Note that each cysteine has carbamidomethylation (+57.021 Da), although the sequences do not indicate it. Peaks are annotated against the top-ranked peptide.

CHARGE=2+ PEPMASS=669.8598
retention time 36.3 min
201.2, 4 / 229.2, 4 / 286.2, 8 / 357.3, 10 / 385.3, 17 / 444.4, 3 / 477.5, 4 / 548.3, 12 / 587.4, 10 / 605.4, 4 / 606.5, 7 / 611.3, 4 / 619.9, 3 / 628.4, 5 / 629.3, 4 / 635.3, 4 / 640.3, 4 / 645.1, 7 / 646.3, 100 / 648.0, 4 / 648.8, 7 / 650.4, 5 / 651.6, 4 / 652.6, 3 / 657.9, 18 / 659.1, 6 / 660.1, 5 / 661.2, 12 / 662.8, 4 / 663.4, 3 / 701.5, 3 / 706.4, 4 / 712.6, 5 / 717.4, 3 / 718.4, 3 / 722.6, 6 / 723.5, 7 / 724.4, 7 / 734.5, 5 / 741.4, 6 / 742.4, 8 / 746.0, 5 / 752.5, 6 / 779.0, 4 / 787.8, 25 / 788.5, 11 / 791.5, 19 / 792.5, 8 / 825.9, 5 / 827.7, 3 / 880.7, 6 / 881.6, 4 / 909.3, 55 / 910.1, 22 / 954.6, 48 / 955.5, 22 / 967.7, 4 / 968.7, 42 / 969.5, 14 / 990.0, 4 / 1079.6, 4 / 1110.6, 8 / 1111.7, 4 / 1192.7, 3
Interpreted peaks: 587.4 = y(5); 791.5 = y(7); 954.6 = y(8); 1110.6 = y(10); 229.2 = b(2); 286.2 = b(3); 385.3 = b(4); 548.3 = b(5); 605.4 = b(6); 752.5 = b(7); 1079.6 = b(10); 1192.7 = b(11); 717.4 = y(6)-NH3; 201.2 = a(2); 357.3 = a(4); 661.2 = parent-H2O++; 792.5 = y(7) isotope; 955.5 = y(8) isotope; 1111.7 = y(10) isotope
Peptide matches:
1. DIGVYGFPMVIK | very high, 99%
Modified residues: none
Elemental formula: C64H99N13O16S
Theoretical neutral mass: 1337.7053 Da
Intensity explained: 31%
Cleavages seen: 8 of 11
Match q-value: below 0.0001
Protein match: Phosphoribosylamine--glycine ligase (purD, A0AAC9W3Q1)
Taxon: Eubacterium limosum
Observed mass: 1337.705 Da
Order not shown by the fragments: D1-I2, P8-V10

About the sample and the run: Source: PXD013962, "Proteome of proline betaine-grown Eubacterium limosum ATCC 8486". Organism of origin: Eubacterium limosum. The sample: strain: ATCC 8486; material: cells; medium: defined medium with 50 mM proline betaine; treatment: growth substrate proline betaine. The proteins were cleaved with trypsin. The measurements were made on Orbitrap Fusion. MS2 resolution: low (0.5 m/z tolerance).